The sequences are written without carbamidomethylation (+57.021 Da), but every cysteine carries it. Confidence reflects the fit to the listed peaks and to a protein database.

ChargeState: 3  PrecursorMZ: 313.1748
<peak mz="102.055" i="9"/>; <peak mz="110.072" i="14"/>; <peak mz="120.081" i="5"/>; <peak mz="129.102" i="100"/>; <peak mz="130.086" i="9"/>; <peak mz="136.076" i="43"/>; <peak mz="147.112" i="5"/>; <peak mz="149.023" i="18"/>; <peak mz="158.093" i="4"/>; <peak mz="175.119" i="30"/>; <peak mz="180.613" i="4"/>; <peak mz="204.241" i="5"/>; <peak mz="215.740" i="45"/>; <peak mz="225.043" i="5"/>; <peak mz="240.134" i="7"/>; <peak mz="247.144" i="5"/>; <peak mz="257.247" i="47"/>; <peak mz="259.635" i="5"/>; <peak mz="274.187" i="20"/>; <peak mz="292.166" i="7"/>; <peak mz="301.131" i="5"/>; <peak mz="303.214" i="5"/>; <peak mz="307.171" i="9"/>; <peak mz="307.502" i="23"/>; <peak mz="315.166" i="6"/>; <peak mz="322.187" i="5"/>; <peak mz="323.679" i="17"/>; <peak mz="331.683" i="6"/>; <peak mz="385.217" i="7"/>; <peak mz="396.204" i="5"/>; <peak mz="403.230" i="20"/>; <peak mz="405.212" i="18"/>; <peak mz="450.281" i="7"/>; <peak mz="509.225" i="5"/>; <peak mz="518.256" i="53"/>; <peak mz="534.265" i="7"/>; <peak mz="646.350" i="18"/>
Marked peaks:
102.055	immonium E
136.076	immonium Y
158.093	y1-17
175.119	y1
259.635	y4^2+
274.187	y2
292.166	b2
307.171	precursor-18^3+
307.502	precursor-17^3+
315.166	y5-17^2+
323.679	y5^2+
385.217	y3-18
396.204	y6-18^2+
403.230	y3
405.212	y6^2+
518.256	y4
646.350	y5
Likeliest peptide: KYKDEVR (prob. 99%)
Error: -0.3 ppm | Cleavages seen: 6 of 6 | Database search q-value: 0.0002

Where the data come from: Origin (species): Nautilia sp. PV-1. Experimental condition: strain: PV-1; material: cells; genome: NZ_CP026530. For digestion, trypsin was used. Acquisition instrument: Q Exactive HF.